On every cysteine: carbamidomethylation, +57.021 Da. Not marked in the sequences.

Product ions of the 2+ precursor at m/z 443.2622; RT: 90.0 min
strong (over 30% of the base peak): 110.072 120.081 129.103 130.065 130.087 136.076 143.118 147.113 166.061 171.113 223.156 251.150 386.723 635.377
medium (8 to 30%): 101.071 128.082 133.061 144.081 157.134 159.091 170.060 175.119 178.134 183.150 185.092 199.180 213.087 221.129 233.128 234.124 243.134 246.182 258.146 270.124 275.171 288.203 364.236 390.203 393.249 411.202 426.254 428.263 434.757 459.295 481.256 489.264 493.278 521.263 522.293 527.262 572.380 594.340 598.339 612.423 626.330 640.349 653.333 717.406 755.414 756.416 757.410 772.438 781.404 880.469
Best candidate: LHIEFVK
Confidence: 95%
Mods: none | Precursor error: -2.4 ppm | Explained intensity: 44% | Stretches of unproven order: none
Fragment annotation:
mz,ion
110.072,imm. H
120.081,imm. F
129.103,y1-H2O
130.087,y1-NH3
147.113,y1
223.156,a2
246.182,y2
251.150,b2
364.236,b3
386.723,y6^2
390.203,int. IEF
393.249,y3
493.278,b4
522.293,y4
527.262,int. HIEF
635.377,y5
640.349,b5
755.414,y6-NH3
772.438,y6

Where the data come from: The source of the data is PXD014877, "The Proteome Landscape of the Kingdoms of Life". The sample: organism: Gallus gallus; fraction: high-pH fraction 7. The protease here was trypsin. The peptide ions were fragmented by HCD; the mass spectrometer was Q Exactive.